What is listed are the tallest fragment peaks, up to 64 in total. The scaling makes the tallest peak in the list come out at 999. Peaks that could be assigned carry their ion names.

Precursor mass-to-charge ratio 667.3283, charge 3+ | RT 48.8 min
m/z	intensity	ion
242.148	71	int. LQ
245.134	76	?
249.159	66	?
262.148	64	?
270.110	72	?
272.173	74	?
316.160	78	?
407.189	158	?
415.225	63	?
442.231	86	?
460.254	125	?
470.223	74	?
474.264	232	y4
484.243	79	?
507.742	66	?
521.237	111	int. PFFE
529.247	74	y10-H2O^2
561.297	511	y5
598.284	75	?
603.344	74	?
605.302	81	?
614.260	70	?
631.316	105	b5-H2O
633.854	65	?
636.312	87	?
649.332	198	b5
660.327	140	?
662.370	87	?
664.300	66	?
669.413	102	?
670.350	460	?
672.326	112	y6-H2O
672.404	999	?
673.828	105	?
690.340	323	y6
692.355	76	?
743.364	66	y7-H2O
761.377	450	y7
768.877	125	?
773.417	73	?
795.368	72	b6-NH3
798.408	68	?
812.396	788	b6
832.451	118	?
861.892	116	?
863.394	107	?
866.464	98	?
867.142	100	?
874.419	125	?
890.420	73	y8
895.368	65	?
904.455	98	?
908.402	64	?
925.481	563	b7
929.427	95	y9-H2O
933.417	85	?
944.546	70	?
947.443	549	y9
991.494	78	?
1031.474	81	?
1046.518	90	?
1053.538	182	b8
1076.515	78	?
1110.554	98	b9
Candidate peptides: {"KPFFEYLQGEAESGLER": "firm, 99%"}
PTMs: none; Chemical formula: C91H134N22O29; Calculated monoisotopic mass: 1998.9687 Da; Error: -2.8 ppm; Intensity explained: 47%; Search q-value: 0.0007

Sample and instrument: Sampled organism(s): Arabidopsis thaliana. GS-tagged KNL2 was affinity-purified on IgG magnetic beads from PSB-D cell extracts, separated by SDS-PAGE, and the gel lanes were sliced and digested in-gel with trypsin. Peptides were run on a C18 nanoLC coupled to a maXis plus UHR-QTOF with DDA and CID. Conditions of this sample: extract: IgG bead affinity purification, in-gel tryptic digest. The sample was digested using trypsin. Acquired on maXis.